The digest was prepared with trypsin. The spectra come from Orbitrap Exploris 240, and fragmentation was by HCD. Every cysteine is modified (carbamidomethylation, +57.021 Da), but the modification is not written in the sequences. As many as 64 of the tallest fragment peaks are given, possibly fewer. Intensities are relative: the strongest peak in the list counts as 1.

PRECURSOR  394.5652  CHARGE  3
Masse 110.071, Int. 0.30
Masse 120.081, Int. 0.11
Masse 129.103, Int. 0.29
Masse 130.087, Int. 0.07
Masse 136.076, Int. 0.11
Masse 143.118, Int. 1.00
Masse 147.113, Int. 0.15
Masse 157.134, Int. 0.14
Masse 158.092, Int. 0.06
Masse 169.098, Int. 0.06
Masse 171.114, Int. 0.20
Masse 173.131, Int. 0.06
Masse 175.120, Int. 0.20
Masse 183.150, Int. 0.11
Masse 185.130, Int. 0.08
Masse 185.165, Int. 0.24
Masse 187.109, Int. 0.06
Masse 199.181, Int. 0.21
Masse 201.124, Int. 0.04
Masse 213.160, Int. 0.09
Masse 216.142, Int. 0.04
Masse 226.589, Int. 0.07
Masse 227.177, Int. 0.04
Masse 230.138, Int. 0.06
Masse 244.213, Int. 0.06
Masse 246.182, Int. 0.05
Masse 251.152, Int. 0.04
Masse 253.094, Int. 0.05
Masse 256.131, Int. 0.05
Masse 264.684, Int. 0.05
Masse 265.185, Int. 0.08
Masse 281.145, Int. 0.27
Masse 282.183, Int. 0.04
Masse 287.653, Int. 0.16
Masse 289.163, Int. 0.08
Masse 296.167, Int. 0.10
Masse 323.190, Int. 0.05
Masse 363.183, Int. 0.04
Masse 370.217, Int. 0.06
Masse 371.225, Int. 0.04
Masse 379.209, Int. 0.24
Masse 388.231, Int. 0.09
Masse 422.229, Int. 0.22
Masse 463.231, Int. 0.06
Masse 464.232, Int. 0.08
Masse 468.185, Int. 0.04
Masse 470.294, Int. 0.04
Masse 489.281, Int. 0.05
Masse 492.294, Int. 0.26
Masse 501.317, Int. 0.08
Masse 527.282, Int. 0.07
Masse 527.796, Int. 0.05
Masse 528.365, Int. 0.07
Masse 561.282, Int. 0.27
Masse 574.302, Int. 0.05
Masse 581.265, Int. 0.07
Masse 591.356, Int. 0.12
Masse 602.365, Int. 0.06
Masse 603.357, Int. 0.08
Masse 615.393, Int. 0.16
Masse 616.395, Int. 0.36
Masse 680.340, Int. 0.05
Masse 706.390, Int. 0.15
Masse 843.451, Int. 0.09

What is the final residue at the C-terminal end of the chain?
Arginine [R].

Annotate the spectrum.
y(1) +R 175.120, y(3) +GF 379.209, y(4) +L 492.294, y(6) +DV 706.390, y(7) +H 843.451, y(7)++ 422.229, b(5)++ 296.167, y(1)-NH3 158.092, b(4)-NH3++ 230.138, b(5)-NH3 574.302, b(5)-NH3++ 287.653, int(PLHD) 463.231, imm H 110.071, imm F 120.081

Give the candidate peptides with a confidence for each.
KPLHDVLGFR (confident, 99%)

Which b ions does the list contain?
b5.

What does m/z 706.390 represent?
The ion at m/z 706.390 is y(6), corresponding to the last 6 residues (DVLGFR), charge 1+.

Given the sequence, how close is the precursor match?
A theoretical m/z of 394.5645 puts the error at +1.8 ppm.